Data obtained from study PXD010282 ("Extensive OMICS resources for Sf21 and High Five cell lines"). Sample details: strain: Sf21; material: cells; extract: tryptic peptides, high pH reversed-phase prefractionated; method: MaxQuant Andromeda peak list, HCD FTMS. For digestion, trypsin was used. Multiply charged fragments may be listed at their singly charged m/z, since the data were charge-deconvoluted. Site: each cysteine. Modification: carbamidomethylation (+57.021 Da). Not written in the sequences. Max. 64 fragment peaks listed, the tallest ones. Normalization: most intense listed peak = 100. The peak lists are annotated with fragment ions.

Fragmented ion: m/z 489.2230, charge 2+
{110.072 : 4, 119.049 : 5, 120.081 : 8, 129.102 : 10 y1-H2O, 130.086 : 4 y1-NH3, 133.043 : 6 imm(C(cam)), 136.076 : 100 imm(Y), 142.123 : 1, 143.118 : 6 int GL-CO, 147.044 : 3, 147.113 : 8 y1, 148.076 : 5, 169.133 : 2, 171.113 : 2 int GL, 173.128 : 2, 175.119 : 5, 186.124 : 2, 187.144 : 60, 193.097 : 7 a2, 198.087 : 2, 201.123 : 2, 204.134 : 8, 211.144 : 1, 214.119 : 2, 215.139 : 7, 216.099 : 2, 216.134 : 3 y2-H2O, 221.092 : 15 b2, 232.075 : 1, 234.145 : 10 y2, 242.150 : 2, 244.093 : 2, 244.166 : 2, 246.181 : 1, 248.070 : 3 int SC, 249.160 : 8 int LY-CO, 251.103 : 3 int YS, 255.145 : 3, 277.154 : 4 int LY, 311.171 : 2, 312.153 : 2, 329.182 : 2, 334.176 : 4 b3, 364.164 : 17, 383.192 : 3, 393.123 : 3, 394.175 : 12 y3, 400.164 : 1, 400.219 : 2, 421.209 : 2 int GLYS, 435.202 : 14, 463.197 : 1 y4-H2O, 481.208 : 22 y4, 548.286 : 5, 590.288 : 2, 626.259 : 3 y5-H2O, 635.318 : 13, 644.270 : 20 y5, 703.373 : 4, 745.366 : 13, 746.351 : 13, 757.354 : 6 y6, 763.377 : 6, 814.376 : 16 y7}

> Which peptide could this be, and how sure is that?
- YGLYSCSK (very high, 99%)

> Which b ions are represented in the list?
b2 and b3.

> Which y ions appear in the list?
y1, y2, y3, y4, y5, y6 and y7.

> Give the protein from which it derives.
WD repeat-containing protein 43 (LOC118276988, A0A9R0DY07, Spodoptera frugiperda), residues 117 to 124; number of other genes with the same peptide: 1.